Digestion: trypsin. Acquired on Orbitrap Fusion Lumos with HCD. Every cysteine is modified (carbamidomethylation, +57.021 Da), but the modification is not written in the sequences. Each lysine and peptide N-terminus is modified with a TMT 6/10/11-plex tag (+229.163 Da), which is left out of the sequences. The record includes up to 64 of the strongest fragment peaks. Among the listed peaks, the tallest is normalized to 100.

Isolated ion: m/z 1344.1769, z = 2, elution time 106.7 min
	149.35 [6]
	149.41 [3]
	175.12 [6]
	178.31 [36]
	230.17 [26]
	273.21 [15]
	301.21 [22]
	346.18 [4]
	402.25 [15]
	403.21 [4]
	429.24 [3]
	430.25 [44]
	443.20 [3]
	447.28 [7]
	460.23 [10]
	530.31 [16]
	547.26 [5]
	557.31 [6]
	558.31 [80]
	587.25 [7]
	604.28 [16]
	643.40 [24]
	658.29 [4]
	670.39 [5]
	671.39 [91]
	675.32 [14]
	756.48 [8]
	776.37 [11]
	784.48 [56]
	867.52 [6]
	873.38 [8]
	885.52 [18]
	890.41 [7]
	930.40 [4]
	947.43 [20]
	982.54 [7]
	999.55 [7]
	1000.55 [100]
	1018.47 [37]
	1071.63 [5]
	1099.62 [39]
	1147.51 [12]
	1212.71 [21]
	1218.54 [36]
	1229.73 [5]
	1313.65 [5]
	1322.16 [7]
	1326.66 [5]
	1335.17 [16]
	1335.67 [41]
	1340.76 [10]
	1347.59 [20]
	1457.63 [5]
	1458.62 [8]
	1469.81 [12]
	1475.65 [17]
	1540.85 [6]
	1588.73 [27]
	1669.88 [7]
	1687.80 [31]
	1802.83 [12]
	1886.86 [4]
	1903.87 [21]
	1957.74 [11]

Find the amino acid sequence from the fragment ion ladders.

The precursor has m/z 1344.1769 and charge 2+, which gives a neutral mass of 2686.339 Da.

y ladder from the C-terminus, baseline water + proton = 19.018:
y1 175.12: +156.10 = R
y? 346.18: +171.06 = a gap (could be G + N, in either order)
y? 403.21: +57.03 = G
y? 460.23: +57.02 = G
y? 547.26: +87.03 = S
y? 604.28: +57.02 = G
y? 675.32: +71.04 = A
y? 776.37: +101.05 = T
y? 890.41: +114.04 = N
y? 947.43: +57.02 = G
y? 1018.47: +71.04 = A
y? 1147.51: +129.04 = E
y? 1218.54: +71.03 = A
y? 1347.59: +129.05 = E
y? 1475.65: +128.06 = Q
y? 1588.73: +113.08 = L/I
y? 1687.80: +99.07 = V
y? 1802.83: +115.03 = D
y? 1903.87: +101.04 = T
Going from the last y ion to the whole peptide (MH+): 783.48 = an open gap

We read the b series from the N-terminus, starting from a proton (1.007):
b1 301.21: +300.20 = A with the terminal +229.16
b2 430.25: +129.04 = E
b3 558.31: +128.06 = Q
b4 671.39: +113.08 = L/I
b5 784.48: +113.09 = L/I
b6 885.52: +101.04 = T
b7 1000.55: +115.03 = D
b8 1099.62: +99.07 = V
b9 1212.71: +113.09 = L/I
b10 1340.76: +128.05 = Q
b11 1469.81: +129.05 = E
b12 1540.85: +71.04 = A
b13 1669.88: +129.03 = E

Reading, N- to C-terminus: AEQLLTDVLQEAEAGNTAGSGG(171.06 Da)R (unresolved stretches are given as masses). Leu and Ile weigh the same, so both are written L.

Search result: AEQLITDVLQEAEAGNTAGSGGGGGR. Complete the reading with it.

Gap 171.06 -> GGG (171.064)
Peptide mass: 2686.336 Da (calculated).

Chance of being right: 99%
Matched peaks:
175.12	y1
230.17	cleaved tag
273.21	a1
301.21	b1
346.18	y4
402.25	a2
403.21	y5
430.25	b2
443.20	y6-NH3
460.23	y6
530.31	a3
547.26	y7
558.31	b3
587.25	y8-NH3
604.28	y8
643.40	a4
658.29	y9-NH3
671.39	b4
675.32	y9
756.48	a5
776.37	y10
784.48	b5
867.52	b6-H2O
873.38	y11-NH3
885.52	b6
890.41	y11
930.40	y12-NH3
947.43	y12
982.54	b7-H2O
1000.55	b7
1018.47	y13
1071.63	a8
1099.62	b8
1147.51	y14
1212.71	b9
1218.54	y15
1335.17	precursor-H2O^2+
1335.67	precursor-NH3^2+
1340.76	b10
1347.59	y16
1457.63	y17-H2O
1458.62	y17-NH3
1469.81	b11
1475.65	y17
1540.85	b12
1588.73	y18
1669.88	b13
1687.80	y19
1802.83	y20
1886.86	y21-NH3
1903.87	y21